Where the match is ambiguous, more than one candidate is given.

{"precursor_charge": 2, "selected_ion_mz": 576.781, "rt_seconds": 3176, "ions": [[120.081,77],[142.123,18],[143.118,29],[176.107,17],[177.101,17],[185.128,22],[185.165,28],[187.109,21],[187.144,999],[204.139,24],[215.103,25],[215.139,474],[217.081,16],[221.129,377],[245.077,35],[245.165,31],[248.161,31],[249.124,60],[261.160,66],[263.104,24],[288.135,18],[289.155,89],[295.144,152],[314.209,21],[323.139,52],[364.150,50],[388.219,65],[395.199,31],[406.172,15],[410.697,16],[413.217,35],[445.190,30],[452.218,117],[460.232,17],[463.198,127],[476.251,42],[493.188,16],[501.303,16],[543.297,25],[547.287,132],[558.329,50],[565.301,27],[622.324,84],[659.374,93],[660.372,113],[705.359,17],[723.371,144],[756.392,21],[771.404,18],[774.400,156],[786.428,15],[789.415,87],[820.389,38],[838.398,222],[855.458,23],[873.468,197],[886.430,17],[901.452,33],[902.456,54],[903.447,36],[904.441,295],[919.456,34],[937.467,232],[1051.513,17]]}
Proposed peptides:
- TFDEIASGFR(+10.01), probability 0.99
Modified residues: a heavy SILAC label on R10 | Formula: C45[13C]6H75N9[15N]4O17 | Explained intensity: 24% | Backbone bonds with an ion: 7 of 9 | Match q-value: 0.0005 | Measured neutral mass: 1151.547 Da | Residues whose order the peaks leave open: S7-F9
Explained peaks: imm(F) (120.081), y1 (185.128), a2 (221.129), b2 (249.124), b3 (364.150), y4 (476.251), y5 (547.287), y6 (660.372), y7-H2O (771.404), y7 (789.415), y8-H2O (886.430), y8 (904.441), y9 (1051.513)

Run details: Species of origin: Homo sapiens. The sample: strain: HAP1; material: cells; dose: 5 µM; time: 4 hours; extract: diGly (ubiquitin remnant) peptide enrichment. Proteolysis was carried out with trypsin. Instrument: Q Exactive Plus (fragmentation by HCD).